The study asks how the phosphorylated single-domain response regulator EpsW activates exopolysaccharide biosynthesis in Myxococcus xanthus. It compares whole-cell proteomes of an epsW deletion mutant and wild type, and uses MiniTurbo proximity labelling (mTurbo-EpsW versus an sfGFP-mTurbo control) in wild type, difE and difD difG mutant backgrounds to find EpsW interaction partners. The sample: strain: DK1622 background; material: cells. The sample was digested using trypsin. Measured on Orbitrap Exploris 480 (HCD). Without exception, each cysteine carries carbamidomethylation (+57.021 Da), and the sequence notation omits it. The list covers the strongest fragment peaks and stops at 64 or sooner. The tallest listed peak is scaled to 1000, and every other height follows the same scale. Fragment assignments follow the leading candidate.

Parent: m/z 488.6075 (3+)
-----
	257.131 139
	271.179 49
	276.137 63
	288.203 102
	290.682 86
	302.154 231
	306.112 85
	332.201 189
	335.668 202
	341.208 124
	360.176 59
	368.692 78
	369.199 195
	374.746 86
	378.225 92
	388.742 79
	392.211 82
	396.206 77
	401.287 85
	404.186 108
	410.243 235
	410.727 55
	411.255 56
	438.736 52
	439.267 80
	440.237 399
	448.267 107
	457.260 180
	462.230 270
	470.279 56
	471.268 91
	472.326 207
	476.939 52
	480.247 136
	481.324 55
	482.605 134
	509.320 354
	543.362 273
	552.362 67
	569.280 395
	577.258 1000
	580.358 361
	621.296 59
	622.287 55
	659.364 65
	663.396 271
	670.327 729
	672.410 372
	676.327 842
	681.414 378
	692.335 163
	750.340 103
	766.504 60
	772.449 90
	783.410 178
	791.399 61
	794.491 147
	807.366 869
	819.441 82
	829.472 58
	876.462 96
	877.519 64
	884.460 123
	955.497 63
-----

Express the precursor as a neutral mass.
The expression (m/z − 1.00728) × 3 evaluates to 1462.801 Da.

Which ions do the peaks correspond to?
y3 369.199
y4 440.237
y5 569.280
y6 670.327
y6^2+ 335.668
y7 783.410
y7^2+ 392.211
y8 884.460
y9 955.497
b5 509.320
b6 580.358
b6^2+ 290.682
b7^2+ 341.208
b8 794.491
y5-H2O^2+ 276.137
b7-H2O 663.396
b7-H2O^2+ 332.201
b8-H2O^2+ 388.742
b9-H2O 877.519
b9-H2O^2+ 439.267
a5 481.324
a6 552.362
parent-H2O^3+ 482.605

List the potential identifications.
RGPVVATLTEAGHR (secure)
Probably co-isolated: TGM(+15.99)EAAIIR, charge 2, m/z 489.26; its peaks: y2 288.203, b3 306.112, y3 401.287, y4 472.326, y5 543.362, y7 819.441, y8 876.462